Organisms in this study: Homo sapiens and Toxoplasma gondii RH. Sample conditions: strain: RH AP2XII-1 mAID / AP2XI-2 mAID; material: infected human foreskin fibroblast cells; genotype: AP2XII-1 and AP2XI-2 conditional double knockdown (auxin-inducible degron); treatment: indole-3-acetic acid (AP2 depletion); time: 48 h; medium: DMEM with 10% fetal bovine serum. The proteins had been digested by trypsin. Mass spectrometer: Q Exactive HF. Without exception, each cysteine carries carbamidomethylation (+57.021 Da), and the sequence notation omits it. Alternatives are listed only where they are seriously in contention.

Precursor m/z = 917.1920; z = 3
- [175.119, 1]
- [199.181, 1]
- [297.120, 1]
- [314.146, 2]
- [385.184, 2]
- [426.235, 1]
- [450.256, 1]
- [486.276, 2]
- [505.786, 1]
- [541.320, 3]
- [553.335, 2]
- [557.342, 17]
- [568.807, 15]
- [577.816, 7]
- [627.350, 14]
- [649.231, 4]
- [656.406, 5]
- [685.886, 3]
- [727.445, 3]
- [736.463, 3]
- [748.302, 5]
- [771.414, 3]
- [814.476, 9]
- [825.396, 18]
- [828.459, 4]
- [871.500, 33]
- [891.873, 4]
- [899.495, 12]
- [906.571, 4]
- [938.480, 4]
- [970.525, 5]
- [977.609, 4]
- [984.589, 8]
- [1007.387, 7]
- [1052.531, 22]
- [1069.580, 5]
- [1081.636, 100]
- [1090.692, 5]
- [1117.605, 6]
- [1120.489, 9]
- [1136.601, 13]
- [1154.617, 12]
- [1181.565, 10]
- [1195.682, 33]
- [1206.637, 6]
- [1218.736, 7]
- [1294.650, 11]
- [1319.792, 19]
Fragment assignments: y1 175.119; y5 557.342; y6 656.406; y7 727.445; y8 814.476; y9 871.500; y10 984.589; y11 1081.636; y11 2+ 541.320; y12 1195.682; b6 553.335; b8 828.459; b9 899.495; b10 970.525; b12-H2O 1154.617; int(PLGSA) 426.235
Top hit: APASLLFQAATTVVALNPLGSAVPVSVR
Posterior probability: 90%
Mass error: +0.1 ppm | Matched intensity: 53% | Cleavages seen: 13 of 27 | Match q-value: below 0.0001 | Measured neutral mass: 2748.554 Da | Stretches of unproven order: A1-L6, F7-Q8, T11-L16, P24-V27
Probably co-isolated: AQNAETGALAAVLSYILK, charge 2, m/z 917.01; its peaks: b3 314.146; b4 385.184; y6 736.463; y8 906.571; y10 1090.692; y12 1218.736; y13 1319.792